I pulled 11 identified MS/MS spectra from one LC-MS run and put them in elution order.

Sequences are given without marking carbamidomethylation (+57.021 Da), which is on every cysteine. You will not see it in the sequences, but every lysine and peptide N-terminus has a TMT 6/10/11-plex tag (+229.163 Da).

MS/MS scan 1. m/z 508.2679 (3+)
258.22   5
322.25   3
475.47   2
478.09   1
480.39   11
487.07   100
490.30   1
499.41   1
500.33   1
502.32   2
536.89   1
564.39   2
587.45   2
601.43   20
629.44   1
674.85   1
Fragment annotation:
m/z 322.25: y2
m/z 480.39: b6²⁺
m/z 502.32: precursor-H2O³⁺
m/z 564.39: y4
m/z 601.43: b8²⁺
Best hit: RPYPTDLEM[Oxidation]R 90%
Error: +0.4 ppm
Explained intensity: 24%
Organism: Homo sapiens

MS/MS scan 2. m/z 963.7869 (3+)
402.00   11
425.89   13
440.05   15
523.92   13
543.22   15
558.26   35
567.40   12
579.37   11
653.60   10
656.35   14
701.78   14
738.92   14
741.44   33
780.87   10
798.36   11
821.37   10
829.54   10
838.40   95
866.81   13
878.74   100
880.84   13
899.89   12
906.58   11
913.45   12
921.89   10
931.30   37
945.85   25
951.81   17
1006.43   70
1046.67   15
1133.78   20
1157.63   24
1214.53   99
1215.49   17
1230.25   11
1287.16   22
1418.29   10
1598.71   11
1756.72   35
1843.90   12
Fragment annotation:
m/z 440.05: b8²⁺
m/z 523.92: b10²⁺
m/z 543.22: y5-H2O or a5
m/z 567.40: b11²⁺
m/z 579.37: y11²⁺
m/z 741.44: b7
m/z 780.87: b16²⁺
m/z 821.37: y17-H2O²⁺
m/z 829.54: b17-H2O²⁺
m/z 838.40: b17²⁺
m/z 866.81: b18²⁺
m/z 878.74: b8 or y18²⁺
m/z 906.58: y8 or b19-H2O²⁺
m/z 913.45: y19-H2O²⁺
m/z 1006.43: y21²⁺
m/z 1046.67: b10
m/z 1133.78: b11
m/z 1157.63: y11
m/z 1214.53: y12
m/z 1215.49: y12 iso1
m/z 1287.16: b26²⁺
m/z 1756.72: y18
m/z 1843.90: y19
Best hit: AAAAGLGHPASPGGSEDGPPGSEEEDAAR 90%
Error: +0.5 ppm
Explained intensity: 71%
Organism: Homo sapiens

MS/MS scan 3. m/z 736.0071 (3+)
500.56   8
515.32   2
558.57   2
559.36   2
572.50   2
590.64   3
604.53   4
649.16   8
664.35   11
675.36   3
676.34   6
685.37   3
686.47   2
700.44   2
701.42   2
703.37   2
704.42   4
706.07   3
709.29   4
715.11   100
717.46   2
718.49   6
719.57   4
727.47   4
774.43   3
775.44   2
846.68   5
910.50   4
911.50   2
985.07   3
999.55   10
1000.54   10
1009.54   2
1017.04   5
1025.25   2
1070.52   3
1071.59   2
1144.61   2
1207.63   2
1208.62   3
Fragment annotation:
m/z 500.56: y9²⁺
m/z 515.32: y5
m/z 675.36: y6
m/z 704.42: y12-H2O²⁺
m/z 774.43: y7
m/z 775.44: y7 iso1
m/z 846.68: b11²⁺
m/z 910.50: b5
m/z 911.50: b5 iso1
m/z 999.55: y9
m/z 1070.52: b6
m/z 1207.63: b7
Best hit: M[Oxidation]LQYECHPQVCPAGDR 90%
Error: +1.2 ppm
Explained intensity: 19%
Organism: Homo sapiens

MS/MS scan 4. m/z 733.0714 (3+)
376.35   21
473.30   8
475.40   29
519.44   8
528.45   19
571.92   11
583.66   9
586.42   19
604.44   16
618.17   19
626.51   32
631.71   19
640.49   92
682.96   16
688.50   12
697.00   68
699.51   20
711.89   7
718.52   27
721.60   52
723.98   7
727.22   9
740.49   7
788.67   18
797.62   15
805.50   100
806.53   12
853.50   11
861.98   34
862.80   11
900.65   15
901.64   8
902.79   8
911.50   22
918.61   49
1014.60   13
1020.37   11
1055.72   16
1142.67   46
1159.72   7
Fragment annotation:
m/z 376.35: y1
m/z 473.30: b2
m/z 475.40: y2
m/z 519.44: y7-H2O²⁺
m/z 528.45: y7²⁺
m/z 571.92: b8²⁺
m/z 586.42: b3
m/z 604.44: y3
m/z 640.49: b9²⁺
m/z 697.00: b10²⁺
m/z 699.51: b4
m/z 718.52: y4
m/z 727.22: precursor-H2O³⁺
m/z 740.49: b11²⁺
m/z 788.67: b12-H2O²⁺
m/z 797.62: b12²⁺ or y12-H2O²⁺
m/z 805.50: y5
m/z 861.98: b13²⁺
m/z 900.65: b6
m/z 911.50: b14²⁺
m/z 918.61: y6
m/z 1014.60: b7
m/z 1055.72: y7
m/z 1142.67: b8
Best hit: NELLSNNQHLSNEVK 99%
Error: +0.9 ppm
Explained intensity: 74%
Organism: Homo sapiens

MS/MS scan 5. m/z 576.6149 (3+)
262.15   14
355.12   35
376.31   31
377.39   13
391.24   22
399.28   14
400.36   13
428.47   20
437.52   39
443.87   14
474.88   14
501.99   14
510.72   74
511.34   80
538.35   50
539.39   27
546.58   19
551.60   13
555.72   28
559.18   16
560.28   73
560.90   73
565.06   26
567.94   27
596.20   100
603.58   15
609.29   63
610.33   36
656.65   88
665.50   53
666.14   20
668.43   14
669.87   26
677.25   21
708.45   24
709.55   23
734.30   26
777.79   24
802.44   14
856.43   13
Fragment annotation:
m/z 262.15: y2
m/z 391.24: y3
m/z 428.47: y7²⁺ or b7-H2O²⁺
m/z 437.52: b7²⁺
m/z 501.99: b8-H2O²⁺
m/z 510.72: b8²⁺
m/z 538.35: y4
m/z 560.28: b9²⁺
m/z 596.20: b10²⁺
m/z 609.29: y5
m/z 708.45: y6
m/z 734.30: b12²⁺
m/z 777.79: b13²⁺
m/z 802.44: b6
Best hit: GMPTGEAM[Oxidation]VAFESR 90%
Error: +0.4 ppm
Explained intensity: 43%
Organism: Homo sapiens

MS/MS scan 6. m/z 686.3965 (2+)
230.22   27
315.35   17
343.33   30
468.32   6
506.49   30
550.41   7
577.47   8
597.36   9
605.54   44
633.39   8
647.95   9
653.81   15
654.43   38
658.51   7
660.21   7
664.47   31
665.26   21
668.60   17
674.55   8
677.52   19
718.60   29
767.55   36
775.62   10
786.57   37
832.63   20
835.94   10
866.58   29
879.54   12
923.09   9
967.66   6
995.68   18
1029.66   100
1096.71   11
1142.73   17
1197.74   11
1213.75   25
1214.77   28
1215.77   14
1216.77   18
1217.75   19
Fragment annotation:
m/z 315.35: a1
m/z 343.33: b1
m/z 506.49: b2
m/z 577.47: a3
m/z 597.36: y5
m/z 605.54: b3
m/z 654.43: y6
m/z 677.52: precursor-H2O²⁺
m/z 718.60: b4
m/z 767.55: y7
m/z 775.62: b5
m/z 832.63: b6
m/z 866.58: y8
m/z 967.66: a7
m/z 995.68: b7
m/z 1029.66: y9
m/z 1096.71: b8
m/z 1197.74: b9
Best hit: IYVIGGYTTR 99%
Error: +1.7 ppm
Explained intensity: 57%
Organism: Homo sapiens

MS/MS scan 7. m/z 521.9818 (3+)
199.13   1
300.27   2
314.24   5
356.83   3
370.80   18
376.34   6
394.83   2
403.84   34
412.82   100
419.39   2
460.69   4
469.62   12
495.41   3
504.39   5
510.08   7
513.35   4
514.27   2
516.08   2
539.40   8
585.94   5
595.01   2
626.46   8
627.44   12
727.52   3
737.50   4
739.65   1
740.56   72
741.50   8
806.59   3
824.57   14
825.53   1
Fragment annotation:
m/z 370.80: b4²⁺
m/z 376.34: y1
m/z 403.84: y5-H2O²⁺
m/z 412.82: y5²⁺
m/z 419.39: b5²⁺
m/z 469.62: y6²⁺
m/z 504.39: b7-H2O²⁺
m/z 513.35: b7²⁺
m/z 539.40: y2
m/z 585.94: b8-H2O²⁺
m/z 595.01: b8²⁺
m/z 626.46: y3
m/z 627.44: b3
m/z 727.52: y4
m/z 740.56: b4
m/z 741.50: b4 iso1
m/z 806.59: y5-H2O
m/z 824.57: y5
m/z 825.53: y5 iso1
Best hit: HFLIPTSYK 99%
Error: +0.6 ppm
Explained intensity: 90%
Organism: Homo sapiens

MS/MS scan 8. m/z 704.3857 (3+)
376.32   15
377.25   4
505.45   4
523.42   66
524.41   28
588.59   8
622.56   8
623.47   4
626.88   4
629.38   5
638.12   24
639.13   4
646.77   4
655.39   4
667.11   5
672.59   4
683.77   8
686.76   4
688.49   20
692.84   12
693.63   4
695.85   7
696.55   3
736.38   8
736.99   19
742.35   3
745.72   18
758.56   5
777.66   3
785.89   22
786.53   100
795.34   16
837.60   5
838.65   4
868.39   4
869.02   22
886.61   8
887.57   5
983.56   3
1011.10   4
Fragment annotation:
m/z 376.32: y1
m/z 377.25: y1 iso1
m/z 505.45: y2-H2O
m/z 523.42: y2
m/z 524.41: y2 iso1
m/z 622.56: y3
m/z 623.47: y3 iso1
m/z 629.38: b4
m/z 638.12: b11²⁺
m/z 692.84: b12-H2O²⁺
m/z 736.38: b13-H2O²⁺
m/z 745.72: b13²⁺
m/z 785.89: b14-H2O²⁺
m/z 795.34: b14²⁺
m/z 837.60: y5
m/z 886.61: b7
m/z 887.57: b7 iso1
Best hit: EGVNASVSSDVQSVFK 90%
Error: +1.9 ppm
Explained intensity: 50%
Organism: Homo sapiens

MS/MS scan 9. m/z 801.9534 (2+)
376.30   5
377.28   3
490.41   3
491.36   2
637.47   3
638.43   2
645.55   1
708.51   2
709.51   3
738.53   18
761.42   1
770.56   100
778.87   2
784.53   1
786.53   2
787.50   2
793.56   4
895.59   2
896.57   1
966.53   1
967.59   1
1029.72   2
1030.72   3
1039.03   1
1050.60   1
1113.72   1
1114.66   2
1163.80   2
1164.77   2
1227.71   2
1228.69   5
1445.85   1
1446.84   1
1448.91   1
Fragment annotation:
m/z 376.30: y1
m/z 377.28: b1
m/z 490.41: b2
m/z 637.47: b3
m/z 638.43: b3 iso1
m/z 708.51: b4
m/z 709.51: y4
m/z 1227.71: b9
Best hit: FLFASVM[Oxidation]ADK 90%
Error: +1.8 ppm
Explained intensity: 12%
Organism: Homo sapiens

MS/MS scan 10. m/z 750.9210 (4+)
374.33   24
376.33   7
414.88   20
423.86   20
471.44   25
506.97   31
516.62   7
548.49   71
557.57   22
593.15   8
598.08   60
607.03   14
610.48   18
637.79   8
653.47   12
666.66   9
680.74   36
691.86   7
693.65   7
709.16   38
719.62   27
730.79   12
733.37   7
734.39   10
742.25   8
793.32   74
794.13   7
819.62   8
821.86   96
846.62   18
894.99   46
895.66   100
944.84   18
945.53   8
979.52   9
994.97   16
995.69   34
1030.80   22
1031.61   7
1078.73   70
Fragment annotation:
m/z 376.33: y1
m/z 414.88: b5²⁺
m/z 471.44: b6²⁺
m/z 506.97: b7²⁺
m/z 557.57: b8²⁺
m/z 607.03: b9²⁺
m/z 666.66: b16³⁺
m/z 680.74: b10²⁺
m/z 709.16: b11²⁺
m/z 793.32: y12²⁺
m/z 821.86: y13²⁺
m/z 846.62: y21³⁺
m/z 894.99: y14²⁺
m/z 944.84: y15²⁺
m/z 994.97: y16²⁺
m/z 1030.80: y17²⁺
Best hit: M[Oxidation]SLHNLATVFGPTLLRPSEVESK 99%
Error: +1.0 ppm
Explained intensity: 47%
Organism: Homo sapiens

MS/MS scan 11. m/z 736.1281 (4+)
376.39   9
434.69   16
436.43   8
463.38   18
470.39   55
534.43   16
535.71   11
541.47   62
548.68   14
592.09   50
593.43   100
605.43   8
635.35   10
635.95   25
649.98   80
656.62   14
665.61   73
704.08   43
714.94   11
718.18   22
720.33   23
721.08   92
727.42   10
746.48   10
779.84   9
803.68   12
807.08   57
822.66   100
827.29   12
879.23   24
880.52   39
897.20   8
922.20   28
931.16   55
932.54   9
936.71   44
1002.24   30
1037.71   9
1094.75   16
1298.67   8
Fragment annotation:
m/z 376.39: y1
m/z 434.69: b6²⁺
m/z 436.43: y6²⁺
m/z 463.38: y2
m/z 470.39: b7²⁺
m/z 534.43: y3
m/z 535.71: b8²⁺
m/z 541.47: y8²⁺
m/z 548.68: y12³⁺
m/z 592.09: y9²⁺
m/z 593.43: b9²⁺
m/z 605.43: y4
m/z 649.98: b10²⁺
m/z 665.61: y10²⁺
m/z 779.84: b18³⁺
m/z 803.68: b19³⁺
m/z 807.08: b12²⁺
m/z 822.66: y12²⁺
m/z 827.29: b20³⁺
m/z 879.23: y13²⁺
m/z 880.52: b13²⁺
m/z 931.16: b14²⁺
m/z 936.71: y14²⁺
m/z 1002.24: y15²⁺
m/z 1037.71: y16²⁺
m/z 1094.75: y17²⁺
m/z 1298.67: b10
Best hit: HGACVNAMDLWQFTPLHEAASK 99%
Error: +1.8 ppm
Explained intensity: 75%

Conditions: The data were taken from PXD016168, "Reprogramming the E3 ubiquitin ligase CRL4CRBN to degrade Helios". The sample derives from Homo sapiens. Conditions of this sample: run type: fraction series; strain: Jurkat; material: cells; health: T-cell acute lymphoblastic leukemia cell line; time: 4 hours; tmt channels: vehicle (DMSO) x3, ALV1 1 µM, ALV2 1 µM; fraction: 16. Proteolytic enzyme: trypsin. Measured on Orbitrap Fusion Lumos (CID). MS2 resolution: low (0.5 m/z tolerance).